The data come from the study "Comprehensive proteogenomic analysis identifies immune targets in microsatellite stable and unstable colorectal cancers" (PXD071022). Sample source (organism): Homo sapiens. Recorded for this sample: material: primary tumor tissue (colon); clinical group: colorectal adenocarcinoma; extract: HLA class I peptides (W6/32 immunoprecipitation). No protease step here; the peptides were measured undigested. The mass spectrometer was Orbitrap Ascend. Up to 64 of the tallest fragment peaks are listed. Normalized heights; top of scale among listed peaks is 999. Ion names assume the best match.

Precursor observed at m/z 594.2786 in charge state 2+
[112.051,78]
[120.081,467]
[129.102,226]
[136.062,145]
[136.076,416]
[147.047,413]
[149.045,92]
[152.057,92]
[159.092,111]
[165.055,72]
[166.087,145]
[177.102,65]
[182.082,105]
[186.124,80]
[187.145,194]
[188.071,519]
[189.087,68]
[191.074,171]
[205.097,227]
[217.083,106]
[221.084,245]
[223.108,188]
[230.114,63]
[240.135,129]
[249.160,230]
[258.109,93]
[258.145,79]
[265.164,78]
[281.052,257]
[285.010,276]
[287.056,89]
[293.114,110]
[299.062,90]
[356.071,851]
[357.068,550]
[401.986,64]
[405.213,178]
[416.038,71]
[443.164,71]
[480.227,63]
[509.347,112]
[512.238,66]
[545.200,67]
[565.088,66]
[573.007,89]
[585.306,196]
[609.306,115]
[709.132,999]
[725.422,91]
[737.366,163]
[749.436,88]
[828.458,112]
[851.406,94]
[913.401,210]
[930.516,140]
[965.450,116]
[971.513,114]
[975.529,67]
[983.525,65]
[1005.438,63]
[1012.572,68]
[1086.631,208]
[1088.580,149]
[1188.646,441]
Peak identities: 120.081 = immonium F, 205.097 = y2-H2O, 223.108 = y2, 405.213 = b3, 737.366 = b6, 166.087 = y1, 240.135 = b2-H2O, 965.450 = b8, 609.306 = b5, 851.406 = b7, 258.145 = b2, 1005.438 = b9-NH3
Ranked matches:
* KEFGFQNNGF, probability 99%
Modified residues: none
Chemical formula: C55H74N14O16
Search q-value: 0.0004
Taxon: Homo sapiens
Neutral mass: 1186.543 Da